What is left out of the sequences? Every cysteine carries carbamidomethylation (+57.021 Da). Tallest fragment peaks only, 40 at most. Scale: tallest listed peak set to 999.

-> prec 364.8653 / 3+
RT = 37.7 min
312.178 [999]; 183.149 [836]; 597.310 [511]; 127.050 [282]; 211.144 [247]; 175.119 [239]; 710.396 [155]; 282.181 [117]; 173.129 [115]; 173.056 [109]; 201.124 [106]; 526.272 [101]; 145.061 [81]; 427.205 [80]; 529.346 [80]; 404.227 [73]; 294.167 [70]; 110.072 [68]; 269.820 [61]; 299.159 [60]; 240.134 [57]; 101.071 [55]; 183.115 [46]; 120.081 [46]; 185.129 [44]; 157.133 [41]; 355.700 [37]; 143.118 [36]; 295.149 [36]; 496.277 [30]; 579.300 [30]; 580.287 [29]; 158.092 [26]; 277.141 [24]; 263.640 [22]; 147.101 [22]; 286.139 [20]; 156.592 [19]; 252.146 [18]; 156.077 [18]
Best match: GDLPIAVDHR (0.99)
PTMs: none; Theoretical neutral mass: 1091.5724 Da; Precursor error: +1.6 ppm; Species: Chlamydomonas reinhardtii; Neutral mass: 1091.574 Da
Matched peaks:
110.07,imm. H
145.06,a2
156.59,y2++
157.13,int(IA-CO)
158.09,y1-NH3
173.06,b2
175.12,y1
183.15,int(LP-CO)
185.13,int(IA)
211.14,int(LP)
263.64,y4++
269.82,y7+++
282.18,int(PIA)
286.14,b3
294.17,y2-H2O
295.15,y2-NH3
299.16,y5++
312.18,y2
355.70,y6++
404.23,y7++
427.21,y3
496.28,b5
526.27,y4
579.30,y5-H2O
580.29,y5-NH3
597.31,y5
710.40,y6

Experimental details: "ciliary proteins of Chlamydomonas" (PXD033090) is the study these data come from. The sample material stems from Chlamydomonas reinhardtii. The sample: strain: 21gr (CC-1690, mt+); genotype: wild type; material: cilia. Digestion was done with trypsin. Precursors were fragmented using HCD; instrument: Q Exactive HF.